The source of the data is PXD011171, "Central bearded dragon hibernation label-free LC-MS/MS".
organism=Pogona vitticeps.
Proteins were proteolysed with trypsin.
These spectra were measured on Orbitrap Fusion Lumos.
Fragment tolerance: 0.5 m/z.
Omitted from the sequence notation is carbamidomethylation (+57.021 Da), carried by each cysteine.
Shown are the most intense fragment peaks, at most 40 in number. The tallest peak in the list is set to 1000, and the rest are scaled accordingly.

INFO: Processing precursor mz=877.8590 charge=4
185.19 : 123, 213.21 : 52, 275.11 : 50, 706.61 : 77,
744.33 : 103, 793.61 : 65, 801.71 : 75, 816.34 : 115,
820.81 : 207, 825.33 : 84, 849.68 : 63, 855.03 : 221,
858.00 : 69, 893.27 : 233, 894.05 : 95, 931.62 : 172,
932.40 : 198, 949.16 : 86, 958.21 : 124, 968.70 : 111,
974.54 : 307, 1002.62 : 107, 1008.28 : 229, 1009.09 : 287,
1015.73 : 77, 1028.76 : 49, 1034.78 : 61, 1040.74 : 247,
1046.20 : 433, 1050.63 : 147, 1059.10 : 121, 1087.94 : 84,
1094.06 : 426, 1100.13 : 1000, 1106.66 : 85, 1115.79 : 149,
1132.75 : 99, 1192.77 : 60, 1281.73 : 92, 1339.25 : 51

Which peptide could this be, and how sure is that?
1. LVCNTEDDCGDLSDEAECENERPPPCRDR	99%

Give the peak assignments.
185.19 = a(2); 213.21 = b(2); 706.61 = y(17)+++; 744.33 = y(18)+++; 793.61 = y(12)++; 801.71 = y(20)+++; 855.03 = y(21)+++; 858.00 = y(13)++; 893.27 = y(14)++ or y(22)+++; 931.62 = y(23)+++; 949.16 = y(15)-H2O++; 958.21 = y(15)++; 974.54 = y(24)+++; 1008.28 = y(25)+++; 1015.73 = y(16)++; 1046.20 = y(26)+++; 1059.10 = y(17)++; 1115.79 = y(18)++; 1132.75 = y(28)+++; 1192.77 = y(20)-H2O++; 1281.73 = y(21)++; 1339.25 = y(22)++

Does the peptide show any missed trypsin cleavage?
No cut occurred after R27, so the count is 1.

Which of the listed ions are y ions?
y12, y13, y15, y16, y17, y18, y20, y21, y22, y23, y24, y25, y26 and y28.

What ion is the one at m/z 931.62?
Identity of m/z 931.62: y(23)+++ - the last 23 residues (DDCGDLSDEAECENERPPPCRDR), charge 3+.